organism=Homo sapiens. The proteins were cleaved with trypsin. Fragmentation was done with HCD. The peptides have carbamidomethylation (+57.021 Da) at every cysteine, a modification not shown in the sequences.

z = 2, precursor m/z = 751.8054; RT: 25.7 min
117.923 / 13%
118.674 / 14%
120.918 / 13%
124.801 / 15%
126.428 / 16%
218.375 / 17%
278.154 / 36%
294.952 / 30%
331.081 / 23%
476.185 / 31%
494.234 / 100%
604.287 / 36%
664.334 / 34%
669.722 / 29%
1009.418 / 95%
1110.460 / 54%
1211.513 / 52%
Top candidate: SGM[Oxidation]TTDDDAVSEMK
Match probability: 0.90
Modified residues: oxidation on M3
Chemical formula: C57H95N15O28S2
Intensity explained: 66%
Bonds covered: 6 of 13
Measured neutral mass: 1501.596 Da
Order not shown by the fragments: S1-M3, A9-V10, S11-E12, M13-K14
Annotation: 278.154 is y2, 476.185 is b5-H2O, 494.234 is y4, 664.334 is y6, 1009.418 is y9, 1110.460 is y10, 1211.513 is y11